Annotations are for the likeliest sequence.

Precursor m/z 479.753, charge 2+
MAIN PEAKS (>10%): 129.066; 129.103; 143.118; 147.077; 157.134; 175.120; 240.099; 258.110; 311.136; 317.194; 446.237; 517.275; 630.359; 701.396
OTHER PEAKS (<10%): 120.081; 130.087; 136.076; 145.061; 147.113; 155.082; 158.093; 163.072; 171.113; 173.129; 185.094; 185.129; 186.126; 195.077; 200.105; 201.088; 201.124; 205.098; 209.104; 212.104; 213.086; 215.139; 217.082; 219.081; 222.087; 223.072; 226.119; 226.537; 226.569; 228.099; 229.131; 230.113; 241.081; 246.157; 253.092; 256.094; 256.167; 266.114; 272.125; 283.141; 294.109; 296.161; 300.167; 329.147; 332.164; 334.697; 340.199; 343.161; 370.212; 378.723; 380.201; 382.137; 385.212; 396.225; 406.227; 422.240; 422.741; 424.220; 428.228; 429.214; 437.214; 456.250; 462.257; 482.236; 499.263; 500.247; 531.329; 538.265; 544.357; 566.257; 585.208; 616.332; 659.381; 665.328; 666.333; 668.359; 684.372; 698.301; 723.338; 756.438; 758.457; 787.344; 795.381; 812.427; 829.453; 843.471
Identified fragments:
175.12: y1 +R
246.16: y2 +A
317.19: y3 +A
446.24: y4 +E
517.28: y5 +A
630.36: y6 +I
701.40: y7 +A
829.45: y8 +Q
258.11: b2 +EQ
329.15: b3 +A
158.09: y1-NH3
229.13: y2-NH3
300.17: y3-NH3
428.23: y4-H2O
429.21: y4-NH3
499.26: y5-H2O
500.25: y5-NH3
684.37: y7-NH3
812.43: y8-NH3
406.23: y8-H2O(2+)
240.10: b2-H2O
241.08: b2-NH3
311.14: b3-H2O
424.22: b4-H2O
230.11: a2
157.13: internal AI-CO
185.13: internal AI
200.11: internal QA
201.09: internal AE
256.17: internal AIA
272.13: internal AEA
343.16: internal AEAA
385.21: internal AIAE
Best match: EQAIAEAAR (secure)
Calculated mass: 957.4880 Da; Matched intensity: 66%; Protein match: NADPH-dependent glutamate synthase beta chain-like oxidoreductase (Ferpe_2010, H9UEW4); Order not shown by the fragments: none

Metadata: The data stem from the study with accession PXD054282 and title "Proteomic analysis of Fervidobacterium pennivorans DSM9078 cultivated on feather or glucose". organism=Fervidobacterium pennivorans DSM 9078. Sample details: strain: DSM 9078; genome: CP003260. Digestion was done with trypsin. What were the spectra measured on? Orbitrap Exploris 480.